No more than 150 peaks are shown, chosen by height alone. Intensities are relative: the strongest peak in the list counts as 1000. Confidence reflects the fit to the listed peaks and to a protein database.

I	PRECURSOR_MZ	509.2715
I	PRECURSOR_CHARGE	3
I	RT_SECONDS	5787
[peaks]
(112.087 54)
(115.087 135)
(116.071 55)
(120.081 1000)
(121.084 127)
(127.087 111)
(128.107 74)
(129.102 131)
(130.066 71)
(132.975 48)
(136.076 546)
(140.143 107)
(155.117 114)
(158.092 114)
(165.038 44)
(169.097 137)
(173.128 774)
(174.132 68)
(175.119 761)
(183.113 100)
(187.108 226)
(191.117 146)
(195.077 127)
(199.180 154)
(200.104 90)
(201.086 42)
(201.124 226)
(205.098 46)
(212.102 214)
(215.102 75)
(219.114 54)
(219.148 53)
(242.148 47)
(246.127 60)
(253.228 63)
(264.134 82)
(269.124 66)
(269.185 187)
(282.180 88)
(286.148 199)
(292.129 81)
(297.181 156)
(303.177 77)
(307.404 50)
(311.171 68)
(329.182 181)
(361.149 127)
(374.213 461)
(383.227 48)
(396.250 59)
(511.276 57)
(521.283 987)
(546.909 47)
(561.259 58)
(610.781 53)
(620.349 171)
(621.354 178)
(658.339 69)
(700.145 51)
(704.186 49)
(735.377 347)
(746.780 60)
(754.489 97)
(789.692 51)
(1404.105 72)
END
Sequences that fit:
1. SIQYSIVDVFAQR (99%)
Modified residues: none | Formula: C69H108N18O21 | Calculated monoisotopic mass: 1524.7936 Da | Explained intensity: 68% | Protein match: Phenazine biosynthesis, PhzF family protein (BG04_191, A0A0B6AAG2) | Measured neutral mass: 1524.793 Da
Interpreted peaks:
| m/z | ion |
|---|---|
| 120.081 | immonium F |
| 521.283 | y4 |
| 173.128 | a2 |
| 175.119 | y1 |
| 136.076 | immonium Y |
| 374.213 | y3 |
| 735.377 | y6 |
| 187.108 | internal-VD-CO |
| 201.124 | b2 |
| 286.148 | y2-NH3 |
| 329.182 | b3 |
| 620.349 | y5 |
| 191.117 | internal-FA-CO |
| 121.084 | immonium F M+1 |
| 158.092 | y1-NH3 |
| 183.113 | b2-H2O |
| 200.104 | internal-AQ |
| 264.134 | internal-QY-CO |
| 292.129 | internal-QY |
| 303.177 | y2 |
| 215.102 | internal-VD |
| 311.171 | b3-H2O |
| 174.132 | a2 M+1 |
| 561.259 | b5-H2O |
| 219.114 | internal-FA |
| 112.087 | immonium R-NH3 |
| 242.148 | internal-IQ |

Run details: The sample under study is from Priestia megaterium NBRC 15308 = ATCC 14581. Protein cleavage by trypsin. Source instrument: Q Exactive.